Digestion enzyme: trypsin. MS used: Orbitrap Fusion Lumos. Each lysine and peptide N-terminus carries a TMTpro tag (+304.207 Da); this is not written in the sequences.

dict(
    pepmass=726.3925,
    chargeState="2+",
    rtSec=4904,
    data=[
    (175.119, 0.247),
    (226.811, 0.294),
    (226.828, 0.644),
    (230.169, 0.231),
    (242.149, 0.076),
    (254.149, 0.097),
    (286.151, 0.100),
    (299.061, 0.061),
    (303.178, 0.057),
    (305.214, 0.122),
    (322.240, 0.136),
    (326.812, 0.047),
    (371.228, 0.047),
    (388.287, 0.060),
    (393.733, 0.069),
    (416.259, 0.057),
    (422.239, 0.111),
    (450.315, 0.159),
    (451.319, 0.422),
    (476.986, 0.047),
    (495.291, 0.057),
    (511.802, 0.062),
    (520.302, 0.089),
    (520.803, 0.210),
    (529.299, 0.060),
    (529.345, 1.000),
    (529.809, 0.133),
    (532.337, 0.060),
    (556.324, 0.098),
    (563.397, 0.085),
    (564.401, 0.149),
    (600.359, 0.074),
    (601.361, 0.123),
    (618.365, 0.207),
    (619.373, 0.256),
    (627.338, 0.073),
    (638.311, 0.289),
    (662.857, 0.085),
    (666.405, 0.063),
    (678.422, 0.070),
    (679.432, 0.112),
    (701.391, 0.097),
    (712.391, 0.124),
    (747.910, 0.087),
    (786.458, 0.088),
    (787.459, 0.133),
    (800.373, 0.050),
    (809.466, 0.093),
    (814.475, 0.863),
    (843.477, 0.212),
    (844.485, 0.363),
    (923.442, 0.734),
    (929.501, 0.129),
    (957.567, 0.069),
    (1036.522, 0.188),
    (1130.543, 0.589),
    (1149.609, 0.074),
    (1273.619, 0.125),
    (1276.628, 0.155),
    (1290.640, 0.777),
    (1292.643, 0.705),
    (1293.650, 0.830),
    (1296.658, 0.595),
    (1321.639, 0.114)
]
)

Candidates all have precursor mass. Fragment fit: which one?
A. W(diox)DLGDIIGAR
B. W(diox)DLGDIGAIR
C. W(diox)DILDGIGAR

Option A. Counting the matched b and y ions gives 11 for A, 9 for B and 9 for C.

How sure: 90%
Fragment matches: 175.12 (y1) | 242.15 (internal IGA) | 286.15 (y3-NH3) | 303.18 (y3) | 305.21 (intact tag) | 416.26 (y4) | 495.29 (a1) | 529.35 (y5) | 627.34 (y6-NH3) | 638.31 (b2) | 701.39 (y7) | 814.48 (y8) | 923.44 (b5) | 929.50 (y9) | 1036.52 (b6) | 1149.61 (b7)